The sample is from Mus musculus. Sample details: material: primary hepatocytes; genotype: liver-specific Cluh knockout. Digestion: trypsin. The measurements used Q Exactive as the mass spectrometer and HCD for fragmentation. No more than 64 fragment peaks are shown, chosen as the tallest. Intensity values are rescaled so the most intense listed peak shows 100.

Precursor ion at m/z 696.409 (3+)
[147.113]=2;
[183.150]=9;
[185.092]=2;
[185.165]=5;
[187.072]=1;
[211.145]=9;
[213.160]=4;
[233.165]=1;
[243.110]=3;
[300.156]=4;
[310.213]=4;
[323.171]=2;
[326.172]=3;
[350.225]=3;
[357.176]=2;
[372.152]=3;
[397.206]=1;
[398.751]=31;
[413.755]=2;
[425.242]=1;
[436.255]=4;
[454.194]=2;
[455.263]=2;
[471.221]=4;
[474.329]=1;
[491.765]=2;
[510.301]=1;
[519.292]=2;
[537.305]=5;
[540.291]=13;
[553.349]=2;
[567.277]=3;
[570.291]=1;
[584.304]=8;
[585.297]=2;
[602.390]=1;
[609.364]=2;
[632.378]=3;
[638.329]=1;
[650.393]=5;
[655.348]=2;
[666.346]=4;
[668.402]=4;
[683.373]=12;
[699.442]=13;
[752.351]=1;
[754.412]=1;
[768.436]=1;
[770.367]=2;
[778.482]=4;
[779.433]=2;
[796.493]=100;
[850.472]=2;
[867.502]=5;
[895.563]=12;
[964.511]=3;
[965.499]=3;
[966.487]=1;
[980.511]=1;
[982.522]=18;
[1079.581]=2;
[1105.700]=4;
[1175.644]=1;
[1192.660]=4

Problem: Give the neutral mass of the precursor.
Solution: 2086.205 Da; that is (m/z − 1.00728) times 3.

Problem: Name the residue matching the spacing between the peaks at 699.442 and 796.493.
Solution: The two peaks differ by 97.051; this matches proline (P), residue mass 97.053.

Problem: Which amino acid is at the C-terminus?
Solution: It is lysine (K).

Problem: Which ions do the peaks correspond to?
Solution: y1 at 147.11, y4 at 474.33, y5 at 602.39, y6 at 699.44, y6^2+ at 350.23, y7 at 796.49, y7^2+ at 398.75, y8 at 895.56, y10 at 1105.70, y10^2+ at 553.35, b2 at 213.16, b4 at 455.26, b5 at 584.30, b6 at 683.37, b8 at 867.50, b9 at 982.52, b10 at 1079.58, b11 at 1192.66, y7-H2O at 778.48, b5-NH3 at 567.28, b6-NH3 at 666.35, b7-NH3 at 779.43, b8-NH3 at 850.47, b9-H2O at 964.51, b9-NH3 at 965.50, a2 at 185.17, internal PL-CO at 183.15, internal AD at 187.07, internal PL at 211.15, internal NQ at 243.11, internal LAD at 300.16, internal PLV at 310.21, internal PPQ at 323.17, internal DPL at 326.17, internal QEV at 357.18, internal NQE at 372.15, internal LADP at 397.21, internal DPLV at 425.24, internal PPQL at 436.26, internal VNQE at 471.22, internal PPQLT at 537.31, internal PLVPPQ at 632.38, internal PPQLTI at 650.39

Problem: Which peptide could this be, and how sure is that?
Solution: LVNQEVLADPLVPPQLTIK, probability 99%

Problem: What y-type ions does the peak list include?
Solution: y1, y4, y5, y6, y7, y8 and y10.

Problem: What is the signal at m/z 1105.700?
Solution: The peak at m/z 1105.700 comes from y10, that is, the last 10 residues (PLVPPQLTIK), charge 1+.